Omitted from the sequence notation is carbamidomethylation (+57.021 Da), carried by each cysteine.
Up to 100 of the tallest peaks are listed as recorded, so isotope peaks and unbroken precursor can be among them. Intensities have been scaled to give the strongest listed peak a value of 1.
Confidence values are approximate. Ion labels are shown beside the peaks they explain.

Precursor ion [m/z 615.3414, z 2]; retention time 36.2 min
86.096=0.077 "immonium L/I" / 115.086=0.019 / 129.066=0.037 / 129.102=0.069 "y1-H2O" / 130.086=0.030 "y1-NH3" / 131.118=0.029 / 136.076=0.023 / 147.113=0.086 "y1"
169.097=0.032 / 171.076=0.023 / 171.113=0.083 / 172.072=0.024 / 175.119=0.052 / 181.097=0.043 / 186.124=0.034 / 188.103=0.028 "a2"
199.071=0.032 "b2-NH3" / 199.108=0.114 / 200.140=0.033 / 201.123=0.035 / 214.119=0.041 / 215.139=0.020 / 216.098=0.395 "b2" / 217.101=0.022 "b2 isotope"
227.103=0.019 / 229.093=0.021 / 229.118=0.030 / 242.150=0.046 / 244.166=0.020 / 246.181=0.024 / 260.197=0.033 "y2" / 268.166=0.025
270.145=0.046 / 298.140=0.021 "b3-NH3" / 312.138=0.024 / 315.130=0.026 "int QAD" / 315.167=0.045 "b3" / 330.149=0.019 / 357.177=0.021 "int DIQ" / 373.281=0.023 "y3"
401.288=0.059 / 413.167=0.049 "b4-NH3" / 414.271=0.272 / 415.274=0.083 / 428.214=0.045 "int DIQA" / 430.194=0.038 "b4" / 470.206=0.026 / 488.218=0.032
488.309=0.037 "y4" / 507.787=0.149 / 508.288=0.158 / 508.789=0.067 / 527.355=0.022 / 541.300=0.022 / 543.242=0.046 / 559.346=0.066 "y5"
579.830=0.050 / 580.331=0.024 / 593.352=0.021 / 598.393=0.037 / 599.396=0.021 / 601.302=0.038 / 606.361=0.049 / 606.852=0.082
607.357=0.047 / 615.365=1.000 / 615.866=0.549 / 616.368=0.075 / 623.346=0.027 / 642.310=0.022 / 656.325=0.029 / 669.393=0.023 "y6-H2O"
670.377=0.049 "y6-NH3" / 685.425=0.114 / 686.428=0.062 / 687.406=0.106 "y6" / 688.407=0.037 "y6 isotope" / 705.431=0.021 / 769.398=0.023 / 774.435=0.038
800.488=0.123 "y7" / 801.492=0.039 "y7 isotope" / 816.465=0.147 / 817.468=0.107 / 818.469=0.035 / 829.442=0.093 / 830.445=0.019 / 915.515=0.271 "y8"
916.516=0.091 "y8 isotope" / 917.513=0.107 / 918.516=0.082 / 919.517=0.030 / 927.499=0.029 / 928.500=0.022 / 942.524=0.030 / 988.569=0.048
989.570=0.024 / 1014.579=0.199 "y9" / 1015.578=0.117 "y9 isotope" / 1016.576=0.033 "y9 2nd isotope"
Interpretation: TNVDIQADIIK, 0.99
PTMs: none | Elemental formula: C53H92N14O19 | Calculated mass: 1228.6663 Da | Explained intensity: 31%

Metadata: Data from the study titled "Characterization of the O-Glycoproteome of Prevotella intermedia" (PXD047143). Sampled organism(s): Prevotella intermedia ATCC 25611 = DSM 20706. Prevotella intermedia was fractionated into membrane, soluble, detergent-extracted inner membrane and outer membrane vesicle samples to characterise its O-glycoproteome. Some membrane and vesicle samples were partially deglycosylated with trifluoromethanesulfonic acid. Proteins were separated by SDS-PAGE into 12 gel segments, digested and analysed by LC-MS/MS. Sample details: strain: ATCC 25611. The sample was digested using trypsin. For these measurements the instrument was Orbitrap Fusion Lumos and fragmentation was done by HCD.